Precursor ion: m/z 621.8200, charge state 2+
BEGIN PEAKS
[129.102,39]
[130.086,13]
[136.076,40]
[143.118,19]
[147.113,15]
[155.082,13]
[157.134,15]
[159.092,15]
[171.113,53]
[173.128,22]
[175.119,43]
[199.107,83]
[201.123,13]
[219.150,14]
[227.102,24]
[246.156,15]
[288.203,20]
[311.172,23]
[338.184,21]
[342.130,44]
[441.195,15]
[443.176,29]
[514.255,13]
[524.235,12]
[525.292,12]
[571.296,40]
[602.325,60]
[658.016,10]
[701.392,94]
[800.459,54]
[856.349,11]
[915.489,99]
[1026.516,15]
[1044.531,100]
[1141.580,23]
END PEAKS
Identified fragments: 171.11 [a2] | 175.12 [y1] | 199.11 [b2] | 227.10 [internal-PE] | 246.16 [y2] | 342.13 [internal-PED] | 441.20 [internal-PEDV] | 443.18 [b4] | 514.26 [y9-NH3++] | 524.24 [b5-H2O] | 571.30 [y10++] | 602.33 [y5] | 701.39 [y6] | 800.46 [y7] | 915.49 [y8] | 1026.52 [y9-H2O] | 1044.53 [y9] | 1141.58 [y10]
Leading candidate: TPEDVVNELAR
Assignment confidence: 0.99
Modified residues: none
Monoisotopic mass: 1241.6252 Da
Share of listed intensity explained: 72%
Bond coverage: 8 of 10
Protein: Phosphoribosyl-ATP pyrophosphatase (hisE, Q1LIB4)
Residues: 97-107
Neutral mass: 1241.625 Da
Order not fixed by the main ion series: N7-L9

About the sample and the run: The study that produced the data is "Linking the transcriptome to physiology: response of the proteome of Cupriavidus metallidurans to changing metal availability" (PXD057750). The sample is from Cupriavidus metallidurans CH34. Conditions of this sample: medium: Tris-buffered mineral salt medium with sodium gluconate. The peptides result from digestion with trypsin. Spectra were acquired by HCD fragmentation; the instrument was Orbitrap Exploris 480.